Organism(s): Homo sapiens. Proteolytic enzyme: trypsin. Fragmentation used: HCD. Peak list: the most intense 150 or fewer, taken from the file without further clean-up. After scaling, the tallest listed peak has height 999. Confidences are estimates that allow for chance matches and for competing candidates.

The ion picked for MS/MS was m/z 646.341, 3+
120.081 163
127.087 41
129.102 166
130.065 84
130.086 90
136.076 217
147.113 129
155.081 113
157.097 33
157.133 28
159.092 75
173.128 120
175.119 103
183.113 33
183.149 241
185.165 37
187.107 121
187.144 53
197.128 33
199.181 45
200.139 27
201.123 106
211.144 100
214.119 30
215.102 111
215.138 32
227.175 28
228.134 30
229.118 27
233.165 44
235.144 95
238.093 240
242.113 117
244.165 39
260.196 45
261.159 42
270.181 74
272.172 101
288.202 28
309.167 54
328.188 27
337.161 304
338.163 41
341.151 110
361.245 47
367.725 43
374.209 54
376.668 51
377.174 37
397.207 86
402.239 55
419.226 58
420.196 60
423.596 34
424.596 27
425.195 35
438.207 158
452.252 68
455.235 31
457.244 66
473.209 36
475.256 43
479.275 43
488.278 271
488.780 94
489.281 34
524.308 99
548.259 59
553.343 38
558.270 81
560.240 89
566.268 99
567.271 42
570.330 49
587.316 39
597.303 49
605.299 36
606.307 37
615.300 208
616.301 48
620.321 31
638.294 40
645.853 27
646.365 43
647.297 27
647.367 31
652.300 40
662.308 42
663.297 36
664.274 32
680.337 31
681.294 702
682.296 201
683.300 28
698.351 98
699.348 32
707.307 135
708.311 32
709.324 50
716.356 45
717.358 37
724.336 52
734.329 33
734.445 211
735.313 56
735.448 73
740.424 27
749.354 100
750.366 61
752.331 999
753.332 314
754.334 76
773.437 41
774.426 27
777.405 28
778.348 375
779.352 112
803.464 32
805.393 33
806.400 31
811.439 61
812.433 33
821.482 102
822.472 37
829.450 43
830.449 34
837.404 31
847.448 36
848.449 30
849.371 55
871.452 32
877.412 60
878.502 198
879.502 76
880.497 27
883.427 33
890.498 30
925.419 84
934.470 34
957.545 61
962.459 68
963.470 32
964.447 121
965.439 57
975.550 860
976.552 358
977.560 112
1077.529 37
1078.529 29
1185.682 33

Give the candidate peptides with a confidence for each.
(carb)-GHVTQDAPIPGSPLYTIK
Confidence in the match: almost certain, 99%

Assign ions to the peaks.
PG-CO internal 127.087 | y1-H2O 129.102 | y1-NH3 130.086 | imm Y 136.076 | y1 147.113 | PG internal 155.081 | VT-CO internal 173.128 | VT-H2O internal 183.113 | PI-CO internal 183.149 | TI-CO internal 187.144 | TI-H2O internal 197.128 | VT internal 201.123 | PI internal 211.144 | TI internal 215.138 | b2 238.093 | PGS internal 242.113 | y2 260.196 | a3 309.167 | b3 337.161 | b3 M+1 338.163 | b6^2 341.151 | y3 361.245 | y6^2 367.725 | PLY internal 374.209 | b7^2 376.668 | DAPI internal 397.207 | y7-H2O^2 402.239 | b4-H2O 420.196 | b8^2 425.195 | b4 438.207 | PIPGS internal 452.252 | PLYT internal 475.256 | y9-H2O^2 479.275 | y9^2 488.278 | y9^2 M+1 488.780 | y9^2 M+2 489.281 | y4 524.308 | b5-H2O 548.259 | b5 566.268 | b5 M+1 567.271 | b6-NH3 664.274 | b6 681.294 | b6 M+1 682.296 | b6 M+2 683.300 | b14-H2O^2 698.351 | a7 724.336 | b7-H2O 734.329 | y6 734.445 | b7-NH3 735.313 | y6 M+1 735.448 | b7 752.331 | b7 M+1 753.332 | b7 M+2 754.334 | y7-H2O 803.464 | y7 821.482 | y8 878.502 | y8 M+1 879.502 | a9 934.470 | y9-H2O 957.545 | b9 962.459 | b9 M+1 963.470 | y9 975.550 | y9 M+1 976.552 | y9 M+2 977.560 | y11 1185.682

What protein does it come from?
116 kDa U5 small nuclear ribonucleoprotein component (EFTUD2, Q15029), residues 855 to 872.

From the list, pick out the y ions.
y1, y2, y3, y4, y6, y7, y8, y9 and y11.

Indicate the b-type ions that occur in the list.
b2, b3, b4, b5, b6, b7, b8 and b9.

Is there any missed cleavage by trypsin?
The peptide contains none.